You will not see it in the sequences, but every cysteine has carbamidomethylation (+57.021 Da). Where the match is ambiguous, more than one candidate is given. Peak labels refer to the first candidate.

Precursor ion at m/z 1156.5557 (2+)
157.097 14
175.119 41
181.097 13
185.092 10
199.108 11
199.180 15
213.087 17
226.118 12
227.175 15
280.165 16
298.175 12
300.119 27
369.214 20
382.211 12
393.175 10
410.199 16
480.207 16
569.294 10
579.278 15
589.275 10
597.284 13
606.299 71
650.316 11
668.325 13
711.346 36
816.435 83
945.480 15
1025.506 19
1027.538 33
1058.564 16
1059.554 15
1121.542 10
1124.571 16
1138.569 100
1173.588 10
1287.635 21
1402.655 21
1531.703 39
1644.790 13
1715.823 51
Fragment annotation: 175.12 = y1 +R, 606.30 = y6, 816.44 = y8 +PL, 945.48 = y9 +E, 1058.56 = y10 +L, 1173.59 = y11 +D, 1287.64 = y12 +N, 1402.66 = y13 +D, 1531.70 = y14 +E, 1644.79 = y15 +I, 1715.82 = y16 +A, 185.09 = b2 +SP, 300.12 = b3 +D, 597.28 = b6 +PTV, 668.33 = b7 +A, 589.28 = y6-NH3, 480.21 = b5-H2O, 579.28 = b6-H2O, 650.32 = b7-H2O, 157.10 = a2, 569.29 = a6, 181.10 = PT-H2O internal, 199.11 = PT internal, 213.09 = PD internal, 280.17 = PTV-H2O internal, 298.18 = PTV internal, 369.21 = PTVA internal
Best hit: SPDPTVAIEDNDLEPLPGGGYR
Certainty: secure
Calculated mass: 2311.0968 Da; Precursor mass error: +0.0 ppm; Backbone bonds with an ion: 13 of 21; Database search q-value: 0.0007; From protein: Double-stranded RNA-specific editase Adar (LOC118282069, A0A9R0E6V3); Protein's organism: Spodoptera frugiperda; Measured neutral mass: 2311.097 Da

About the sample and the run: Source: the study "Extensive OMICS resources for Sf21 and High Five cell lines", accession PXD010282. The study's record names Spodoptera frugiperda and Trichoplusia ni. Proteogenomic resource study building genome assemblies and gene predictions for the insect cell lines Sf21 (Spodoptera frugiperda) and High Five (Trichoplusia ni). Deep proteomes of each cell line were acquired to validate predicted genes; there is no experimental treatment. Experimental condition: strain: Sf21; material: cells; extract: tryptic peptides, high pH reversed-phase prefractionated; method: MaxQuant Andromeda peak list, HCD FTMS. Peptides were produced with trypsin as the protease. Where isotope peaks gave a fragment's charge, it was converted to its singly charged m/z.